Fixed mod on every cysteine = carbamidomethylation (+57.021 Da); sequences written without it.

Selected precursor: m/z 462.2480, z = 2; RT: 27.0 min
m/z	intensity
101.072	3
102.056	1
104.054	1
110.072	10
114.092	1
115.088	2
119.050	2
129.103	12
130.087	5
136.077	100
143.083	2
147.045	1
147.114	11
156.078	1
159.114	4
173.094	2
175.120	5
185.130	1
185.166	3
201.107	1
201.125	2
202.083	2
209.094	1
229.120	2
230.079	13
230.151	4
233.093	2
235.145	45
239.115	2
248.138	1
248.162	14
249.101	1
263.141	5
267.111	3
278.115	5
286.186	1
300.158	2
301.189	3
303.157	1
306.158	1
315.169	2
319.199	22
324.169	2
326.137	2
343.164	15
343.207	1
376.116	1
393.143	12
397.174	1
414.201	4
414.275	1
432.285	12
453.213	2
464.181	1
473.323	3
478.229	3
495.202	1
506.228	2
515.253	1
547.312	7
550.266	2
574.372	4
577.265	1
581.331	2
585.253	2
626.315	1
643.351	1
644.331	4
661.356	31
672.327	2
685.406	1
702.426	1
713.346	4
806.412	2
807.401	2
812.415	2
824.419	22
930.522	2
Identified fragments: y1 +K 147.11; y2 +T 248.16; y3 +A 319.20; y4 +I 432.29; y5 +D 547.31; y6 +N 661.36; y7 +Y 824.42; b2 +VY 263.14; y1-H2O 129.10; y1-NH3 130.09; y2-H2O 230.15; y3-H2O 301.19; y4-H2O 414.28; y6-H2O 643.35; y6-NH3 644.33; y7-H2O 806.41; y7-NH3 807.40; a2 235.15; int AT 173.09; int IA 185.13; int DI-CO 201.13; int ND-CO 202.08; int DI 229.12; int ND 230.08; int YN 278.12; int DIA 300.16; int NDI 343.16; int YND 393.14; int NDIA 414.20; int YNDI 506.23; imm(Y) 136.08
Possible identities:
#1 VYNDIATK | high
Modifications: none; Elemental formula: C41H66N10O14; Calculated monoisotopic mass: 922.4760 Da; Share of listed intensity explained: 79%; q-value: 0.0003; Precursor neutral mass: 922.481 Da

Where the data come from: Sample from Candida albicans. Experimental condition: material: isolated mitochondria; extract: FASP trypsin digest. The sample was digested using trypsin. Mass spectrometer LTQ Orbitrap Elite, fragmentation HCD.